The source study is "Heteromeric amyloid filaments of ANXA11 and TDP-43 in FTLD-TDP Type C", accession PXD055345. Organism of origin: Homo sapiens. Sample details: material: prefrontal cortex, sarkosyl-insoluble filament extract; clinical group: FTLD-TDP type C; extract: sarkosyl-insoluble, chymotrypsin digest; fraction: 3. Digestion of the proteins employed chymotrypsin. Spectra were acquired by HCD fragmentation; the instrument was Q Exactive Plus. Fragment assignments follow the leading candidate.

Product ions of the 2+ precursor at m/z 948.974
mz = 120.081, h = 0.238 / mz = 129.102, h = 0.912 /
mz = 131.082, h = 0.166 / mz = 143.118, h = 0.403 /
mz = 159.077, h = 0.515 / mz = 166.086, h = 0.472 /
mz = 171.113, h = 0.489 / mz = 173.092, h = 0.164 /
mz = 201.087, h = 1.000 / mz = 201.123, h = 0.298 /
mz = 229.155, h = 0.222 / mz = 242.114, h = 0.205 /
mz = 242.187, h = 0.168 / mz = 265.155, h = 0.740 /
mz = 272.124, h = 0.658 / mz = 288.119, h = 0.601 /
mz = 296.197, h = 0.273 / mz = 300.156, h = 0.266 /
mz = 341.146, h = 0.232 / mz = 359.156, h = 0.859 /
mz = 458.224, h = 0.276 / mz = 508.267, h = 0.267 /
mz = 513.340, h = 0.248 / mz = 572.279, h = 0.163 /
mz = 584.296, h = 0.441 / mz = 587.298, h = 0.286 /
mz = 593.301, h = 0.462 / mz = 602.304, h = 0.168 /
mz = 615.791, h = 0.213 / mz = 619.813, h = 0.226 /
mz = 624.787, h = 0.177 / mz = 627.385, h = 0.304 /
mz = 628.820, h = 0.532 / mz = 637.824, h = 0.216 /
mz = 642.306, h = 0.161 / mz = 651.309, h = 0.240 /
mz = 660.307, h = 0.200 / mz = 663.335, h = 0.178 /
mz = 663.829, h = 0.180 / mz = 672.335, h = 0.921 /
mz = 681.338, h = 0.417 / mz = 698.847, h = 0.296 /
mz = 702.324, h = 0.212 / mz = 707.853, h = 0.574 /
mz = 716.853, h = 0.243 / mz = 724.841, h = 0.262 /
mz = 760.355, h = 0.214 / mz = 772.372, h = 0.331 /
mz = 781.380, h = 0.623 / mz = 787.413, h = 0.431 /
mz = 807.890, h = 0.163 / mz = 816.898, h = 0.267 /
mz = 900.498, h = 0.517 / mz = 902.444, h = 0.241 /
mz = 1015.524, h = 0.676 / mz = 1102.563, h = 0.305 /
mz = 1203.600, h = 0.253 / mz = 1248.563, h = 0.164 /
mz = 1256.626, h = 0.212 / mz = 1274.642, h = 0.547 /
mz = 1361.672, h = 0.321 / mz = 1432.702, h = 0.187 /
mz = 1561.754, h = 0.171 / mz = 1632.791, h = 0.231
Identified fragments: {"120.081": "F immonium", "131.082": "internal AS-28", "143.118": "internal AV-28", "159.077": "internal AS", "166.086": "y1", "171.113": "internal AV", "173.092": "internal TA", "201.087": "internal AE", "201.123": "b2", "242.187": "internal IK", "265.155": "y2", "272.124": "internal AEA", "288.119": "internal SAE", "296.197": "b3-18", "300.156": "internal EAV", "359.156": "internal ASAE", "508.267": "b9^2", "513.340": "b5", "593.301": "b11-18^2", "602.304": "b11^2", "627.385": "b6", "628.820": "b12-18^2", "637.824": "b12^2", "672.335": "b13-18^2", "681.338": "b13^2", "707.853": "b14-18^2", "716.853": "b14^2", "772.372": "b15-18^2", "781.380": "b15^2", "787.413": "b7", "807.890": "b16-18^2", "816.898": "b16^2", "900.498": "b8", "1015.524": "b9", "1102.563": "b10", "1203.600": "b11", "1256.626": "b12-18", "1274.642": "b12", "1361.672": "b13", "1432.702": "b14", "1561.754": "b15", "1632.791": "b16"}
Candidate: ISIKANC(cam)IDSTASAEAVF
Assignment confidence: near certain, 99%
Next best: none in contention
Modifications: carbamidomethylation on C7; Molecular formula: C81H133N21O29S; Calculated mass: 1895.9299 Da; Explained intensity: 75%; Cleavages seen: 14 of 17; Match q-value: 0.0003; Observed mass: 1895.933 Da; Order taken from the database: I1-S2, I3-A5